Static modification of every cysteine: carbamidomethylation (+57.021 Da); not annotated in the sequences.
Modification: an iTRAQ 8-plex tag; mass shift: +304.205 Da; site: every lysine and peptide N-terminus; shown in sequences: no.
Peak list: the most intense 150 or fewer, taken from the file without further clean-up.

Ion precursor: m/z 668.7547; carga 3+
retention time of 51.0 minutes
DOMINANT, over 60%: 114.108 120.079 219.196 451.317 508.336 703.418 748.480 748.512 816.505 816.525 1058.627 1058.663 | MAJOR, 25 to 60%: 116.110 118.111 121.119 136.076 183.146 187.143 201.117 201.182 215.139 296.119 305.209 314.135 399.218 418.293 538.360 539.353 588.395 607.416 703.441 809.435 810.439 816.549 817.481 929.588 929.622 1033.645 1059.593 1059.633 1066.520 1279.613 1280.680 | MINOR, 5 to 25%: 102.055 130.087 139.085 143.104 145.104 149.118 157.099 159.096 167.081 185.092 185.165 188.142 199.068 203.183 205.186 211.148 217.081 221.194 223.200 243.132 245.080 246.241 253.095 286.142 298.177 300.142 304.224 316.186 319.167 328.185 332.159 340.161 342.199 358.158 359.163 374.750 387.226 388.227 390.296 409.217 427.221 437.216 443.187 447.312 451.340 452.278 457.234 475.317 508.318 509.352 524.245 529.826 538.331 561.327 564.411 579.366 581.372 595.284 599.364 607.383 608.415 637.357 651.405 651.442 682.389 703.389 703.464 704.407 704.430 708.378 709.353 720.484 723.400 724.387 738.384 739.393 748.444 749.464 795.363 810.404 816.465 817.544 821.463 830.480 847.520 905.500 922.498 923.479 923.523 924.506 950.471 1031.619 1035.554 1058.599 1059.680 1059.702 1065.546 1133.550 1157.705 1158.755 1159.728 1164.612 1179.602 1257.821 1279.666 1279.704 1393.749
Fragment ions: 451.32 y1 +K | 538.36 y2 +S | 651.44 y3 +I | 748.48 y4 +P | 374.75 y4++ | 538.33 y7++ +EVV | 651.41 y9++ +IL | 418.29 b1 +L | 475.32 b2 +G | 588.40 b3 +L | 703.42 b4 +D | 816.51 b5 +I | 929.59 b6 +L | 1058.63 b7 +E | 1157.71 b8 +V | 529.83 y7-NH3++ | 390.30 a1 | 447.31 a2 | 328.19 internal EVV | 342.20 internal LDI | 399.22 internal GLDI | 102.06 immonium E | 305.21 intact tag | 114.11 reporter ion | 116.11 reporter ion | 118.11 reporter ion | 121.12 reporter ion | 1059.63 b7 13C
Proposed peptides:
* LGLDILEVVPISK | 0.99
Calculated monoisotopic mass: 2003.2492 Da
Error: -3.4 ppm
Cleavages seen: 12 of 12
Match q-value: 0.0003
Observed mass: 2003.242 Da

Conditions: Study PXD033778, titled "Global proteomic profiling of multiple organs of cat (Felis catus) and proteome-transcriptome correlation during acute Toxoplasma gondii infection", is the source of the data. organism=Felis catus. The protease here was trypsin. The mass spectrometer was TripleTOF 5600.